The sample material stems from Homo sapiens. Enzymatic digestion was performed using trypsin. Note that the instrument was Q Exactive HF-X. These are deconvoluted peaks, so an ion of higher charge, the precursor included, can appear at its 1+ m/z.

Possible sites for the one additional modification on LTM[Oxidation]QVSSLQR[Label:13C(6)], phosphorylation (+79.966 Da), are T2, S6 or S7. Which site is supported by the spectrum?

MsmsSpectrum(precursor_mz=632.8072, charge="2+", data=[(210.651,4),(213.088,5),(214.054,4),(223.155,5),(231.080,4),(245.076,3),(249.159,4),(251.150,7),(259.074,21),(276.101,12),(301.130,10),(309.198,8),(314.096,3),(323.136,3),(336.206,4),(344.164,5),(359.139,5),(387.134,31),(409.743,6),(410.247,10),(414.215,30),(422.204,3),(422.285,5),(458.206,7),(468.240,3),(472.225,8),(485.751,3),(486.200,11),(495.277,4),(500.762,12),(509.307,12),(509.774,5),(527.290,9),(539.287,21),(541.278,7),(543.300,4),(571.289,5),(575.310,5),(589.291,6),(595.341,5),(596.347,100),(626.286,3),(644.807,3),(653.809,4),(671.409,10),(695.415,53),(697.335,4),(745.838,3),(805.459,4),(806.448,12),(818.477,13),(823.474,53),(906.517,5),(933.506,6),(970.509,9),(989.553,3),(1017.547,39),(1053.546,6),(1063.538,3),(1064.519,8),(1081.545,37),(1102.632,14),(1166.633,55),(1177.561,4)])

Modified at T2: LT[Phospho]M[Oxidation]QVSSLQR[Label:13C(6)]. T2 fits y5 at 596.347, y6 at 695.415 and y7 at 823.474; the alternative, S6, fails to. The fragment evidence, y5 at 596.347, y6 at 695.415 and y7 at 823.474, agrees with T2 but not with S7.

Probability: 0.99
Peak annotations:
- y2, 309.198
- b3-H3PO4, 344.164
- y3, 422.285
- b4-H3PO4, 472.225
- b5-H3PO4, 571.289
- y5, 596.347
- y6, 695.415
- y7-H2O, 805.459
- y7-NH3, 806.448
- y7, 823.474
- y8, 970.509
- y9-H3PO4, 1053.546